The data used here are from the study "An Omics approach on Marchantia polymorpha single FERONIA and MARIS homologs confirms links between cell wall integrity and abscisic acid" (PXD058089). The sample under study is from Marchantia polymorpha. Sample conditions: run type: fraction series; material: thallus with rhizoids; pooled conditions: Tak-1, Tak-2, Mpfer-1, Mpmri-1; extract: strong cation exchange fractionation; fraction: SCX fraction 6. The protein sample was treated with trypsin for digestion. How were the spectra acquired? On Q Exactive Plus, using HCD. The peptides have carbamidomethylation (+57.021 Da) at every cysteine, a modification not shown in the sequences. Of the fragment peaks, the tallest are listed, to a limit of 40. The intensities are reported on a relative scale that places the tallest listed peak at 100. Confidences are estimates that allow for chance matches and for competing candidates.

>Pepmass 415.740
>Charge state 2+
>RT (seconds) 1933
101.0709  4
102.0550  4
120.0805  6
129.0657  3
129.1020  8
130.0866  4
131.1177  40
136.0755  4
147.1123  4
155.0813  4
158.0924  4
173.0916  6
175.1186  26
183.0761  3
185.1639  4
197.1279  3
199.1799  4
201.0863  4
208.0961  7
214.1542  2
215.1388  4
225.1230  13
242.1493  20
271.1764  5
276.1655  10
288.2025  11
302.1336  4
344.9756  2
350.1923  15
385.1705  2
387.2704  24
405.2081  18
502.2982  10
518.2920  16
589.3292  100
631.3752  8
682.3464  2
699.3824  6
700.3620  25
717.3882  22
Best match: LQSDVLR, probability 99%
PTMs: none
Molecular formula: C35H63N11O12
Calculated monoisotopic mass: 829.4658 Da
Cleavages seen: 6 of 6
Measured neutral mass: 829.465 Da
Residues the ladder does not order: none
Annotation:
| m/z | ion |
|---|---|
| 101.0709 | immonium Q |
| 158.0924 | y1-NH3 |
| 175.1186 | y1 |
| 214.1542 | a2 |
| 225.1230 | b2-NH3 |
| 242.1493 | b2 |
| 271.1764 | y2-NH3 |
| 288.2025 | y2 |
| 302.1336 | int. SDV |
| 350.1923 | y6-H2O++ |
| 387.2704 | y3 |
| 502.2982 | y4 |
| 589.3292 | y5 |
| 699.3824 | y6-H2O |
| 700.3620 | y6-NH3 |
| 717.3882 | y6 |